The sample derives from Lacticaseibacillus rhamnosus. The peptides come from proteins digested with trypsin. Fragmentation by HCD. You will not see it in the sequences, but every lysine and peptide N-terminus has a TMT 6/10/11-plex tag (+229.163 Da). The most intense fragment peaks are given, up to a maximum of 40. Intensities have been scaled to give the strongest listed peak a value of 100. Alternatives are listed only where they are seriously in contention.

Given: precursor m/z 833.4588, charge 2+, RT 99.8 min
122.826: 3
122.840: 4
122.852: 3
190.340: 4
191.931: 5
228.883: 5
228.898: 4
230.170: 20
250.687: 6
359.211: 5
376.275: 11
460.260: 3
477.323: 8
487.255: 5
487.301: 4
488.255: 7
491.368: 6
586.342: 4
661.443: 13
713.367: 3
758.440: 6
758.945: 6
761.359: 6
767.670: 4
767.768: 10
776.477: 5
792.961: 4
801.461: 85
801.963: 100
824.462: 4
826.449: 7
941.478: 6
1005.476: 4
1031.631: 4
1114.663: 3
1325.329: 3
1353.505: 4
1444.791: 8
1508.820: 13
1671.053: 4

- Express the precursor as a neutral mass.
  The calculation (m/z − 1.00728) × 2 returns 1664.903 Da.

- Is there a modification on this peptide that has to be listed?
  Yes. The peptide carries the following: oxidation on M3.

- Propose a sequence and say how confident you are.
  EEM(ox)AAIDALTK
Match confidence: 0.99

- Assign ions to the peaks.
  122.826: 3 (?)
122.840: 4 (?)
122.852: 3 (?)
190.340: 4 (?)
191.931: 5 (?)
228.883: 5 (?)
228.898: 4 (?)
230.170: 20 (intact tag)
250.687: 6 (?)
359.211: 5 (b1)
376.275: 11 (y1)
460.260: 3 (a2)
477.323: 8 (y2)
487.255: 5 (?)
487.301: 4 (?)
488.255: 7 (b2)
491.368: 6 (?)
586.342: 4 (?)
661.443: 13 (y4)
713.367: 3 (b5-64)
758.440: 6 (?)
758.945: 6 (?)
761.359: 6 (?)
767.670: 4 (?)
767.768: 10 (?)
776.477: 5 (y5)
792.961: 4 (?)
801.461: 85 (p-64^2)
801.963: 100 (p-64^2 13C)
824.462: 4 (p-18^2)
826.449: 7 (b6-64)
941.478: 6 (b7-64)
1005.476: 4 (b7)
1031.631: 4 (y8)
1114.663: 3 (y9-64)
1325.329: 3 (?)
1353.505: 4 (?)
1444.791: 8 (?)
1508.820: 13 (?)
1671.053: 4 (?)

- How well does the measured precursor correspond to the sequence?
  The computed m/z is 833.4603; the error is therefore -1.8 ppm.